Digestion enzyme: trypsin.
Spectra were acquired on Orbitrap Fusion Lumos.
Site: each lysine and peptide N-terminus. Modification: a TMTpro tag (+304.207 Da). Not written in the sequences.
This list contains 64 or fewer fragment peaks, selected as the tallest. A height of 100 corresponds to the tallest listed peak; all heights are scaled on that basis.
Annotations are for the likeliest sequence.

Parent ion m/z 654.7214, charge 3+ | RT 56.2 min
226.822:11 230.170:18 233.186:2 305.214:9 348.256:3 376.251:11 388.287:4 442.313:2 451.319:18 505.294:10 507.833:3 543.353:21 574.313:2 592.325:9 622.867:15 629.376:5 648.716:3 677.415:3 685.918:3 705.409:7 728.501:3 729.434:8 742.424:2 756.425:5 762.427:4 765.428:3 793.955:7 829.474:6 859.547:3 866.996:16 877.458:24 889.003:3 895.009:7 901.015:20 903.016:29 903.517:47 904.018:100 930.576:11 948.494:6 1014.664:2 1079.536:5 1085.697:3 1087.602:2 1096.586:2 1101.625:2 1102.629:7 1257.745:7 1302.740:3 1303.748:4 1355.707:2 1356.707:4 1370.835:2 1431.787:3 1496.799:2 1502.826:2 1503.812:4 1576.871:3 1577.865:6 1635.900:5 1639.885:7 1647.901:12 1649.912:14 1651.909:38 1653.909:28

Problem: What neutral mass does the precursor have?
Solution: 1961.142 Da, i.e. (m/z − 1.00728) × 3.

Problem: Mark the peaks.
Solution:
- 451.319: y1 +K
- 442.313: y2 2+ +K
- 1014.664: y3 +M
- 507.833: y3 2+
- 1085.697: y4 +A
- 543.353: y4 2+
- 1257.745: y6 +GD
- 629.376: y6 2+
- 1370.835: y7 +I
- 685.918: y7 2+
- 729.434: y8 2+ +S
- 793.955: y9 2+ +E
- 376.251: b1 +A
- 505.294: b2 +E
- 592.325: b3 +S
- 705.409: b4 +I
- 762.427: b5 +G
- 877.458: b6 +D
- 948.494: b7 +A
- 1079.536: b8 +M
- 756.425: b9 2+ +K
- 574.313: b3-H2O
- 348.256: a1
- 677.415: a4
- 648.716: p-H2O 3+
- 305.214: whole tag

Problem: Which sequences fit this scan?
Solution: AESIGDAMKK, probability 0.99

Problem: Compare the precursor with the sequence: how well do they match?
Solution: Using the theoretical m/z of 654.7219, one obtains an error of -0.7 ppm.

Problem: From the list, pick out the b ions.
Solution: b1, b2, b3, b4, b5, b6, b7, b8 and b9.

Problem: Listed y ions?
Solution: y1, y2, y3, y4, y6, y7, y8 and y9.